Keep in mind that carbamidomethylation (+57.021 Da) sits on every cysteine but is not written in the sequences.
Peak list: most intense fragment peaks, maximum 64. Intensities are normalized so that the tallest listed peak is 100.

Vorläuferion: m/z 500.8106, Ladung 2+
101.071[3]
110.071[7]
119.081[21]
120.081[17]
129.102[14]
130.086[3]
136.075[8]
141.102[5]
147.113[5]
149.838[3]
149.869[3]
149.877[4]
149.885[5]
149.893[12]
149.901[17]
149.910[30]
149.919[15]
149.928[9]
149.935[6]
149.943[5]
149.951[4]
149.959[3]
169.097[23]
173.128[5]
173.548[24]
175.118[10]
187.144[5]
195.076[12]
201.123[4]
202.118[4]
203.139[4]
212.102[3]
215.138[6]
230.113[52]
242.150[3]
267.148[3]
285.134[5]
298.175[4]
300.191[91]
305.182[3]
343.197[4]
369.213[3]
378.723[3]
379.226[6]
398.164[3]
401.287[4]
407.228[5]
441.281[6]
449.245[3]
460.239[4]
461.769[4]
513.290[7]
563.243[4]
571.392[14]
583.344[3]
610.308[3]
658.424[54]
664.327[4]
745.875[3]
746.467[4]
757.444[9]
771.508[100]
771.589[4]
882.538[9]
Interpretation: TQLSAVLLR
Conf.: 0.99
Mods: none; Molecular formula: C44H81N13O13; Calculated mass: 999.6077 Da; Precursor error: -1.0 ppm; Matched intensity: 37%; Organism: Mus musculus; Precursor neutral mass: 999.607 Da; Order not shown by the fragments: T1-Q2, A5-V6
Marked peaks: imm. Q = 101.071, y1 = 175.118, a2 = 202.118, b2-H2O = 212.102, b2 = 230.113, b3 = 343.197, y3 = 401.287, y8-H2O 2+ = 441.281, y5 = 571.392, y6 = 658.424, y7 = 771.508, y8-NH3 = 882.538

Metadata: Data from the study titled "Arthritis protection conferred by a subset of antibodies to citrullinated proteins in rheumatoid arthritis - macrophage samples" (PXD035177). The analysed material came from Mus musculus. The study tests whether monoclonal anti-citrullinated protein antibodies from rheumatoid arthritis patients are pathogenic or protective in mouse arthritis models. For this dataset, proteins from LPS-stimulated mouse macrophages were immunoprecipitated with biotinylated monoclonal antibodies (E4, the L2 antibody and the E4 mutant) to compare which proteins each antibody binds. The sample: material: macrophage protein extract; treatment: LPS stimulation overnight; dose: 500 ng/ml LPS; extract: immunoprecipitation with biotinylated monoclonal antibody. Protein digestion was performed with trypsin. Run on Orbitrap Fusion Lumos, fragmented with HCD.